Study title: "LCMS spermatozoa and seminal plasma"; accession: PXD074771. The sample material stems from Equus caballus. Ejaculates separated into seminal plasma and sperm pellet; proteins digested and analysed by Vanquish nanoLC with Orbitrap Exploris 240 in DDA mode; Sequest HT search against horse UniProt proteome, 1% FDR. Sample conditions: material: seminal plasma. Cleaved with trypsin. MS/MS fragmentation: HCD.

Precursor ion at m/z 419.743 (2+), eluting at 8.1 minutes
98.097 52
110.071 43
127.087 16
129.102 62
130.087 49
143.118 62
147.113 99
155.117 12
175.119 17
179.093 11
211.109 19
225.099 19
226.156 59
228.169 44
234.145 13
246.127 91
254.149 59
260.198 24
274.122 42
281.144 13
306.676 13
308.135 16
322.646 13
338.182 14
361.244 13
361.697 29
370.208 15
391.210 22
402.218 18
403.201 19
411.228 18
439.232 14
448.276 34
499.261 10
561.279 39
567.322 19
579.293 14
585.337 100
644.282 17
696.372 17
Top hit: (+26)-VQHSTLK (90%)
Calculated monoisotopic mass: 837.4709 Da
Bonds covered: 5 of 6
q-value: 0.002
Observed mass: 837.471 Da
Fragment ions: a1 98.10, immonium H 110.07, y1-H2O 129.10, y1-NH3 130.09, y1 147.11, HS internal 225.10, a2 226.16, b2 254.15, y2 260.20, b5-H2O 2+ 281.14, b6-NH3 2+ 338.18, y3 361.24, b3 391.21, prec-NH3 2+ 411.23, HSTL internal 439.23, y4 448.28, b5-H2O 561.28, y5-H2O 567.32, b5 579.29, y5 585.34, y6-NH3 696.37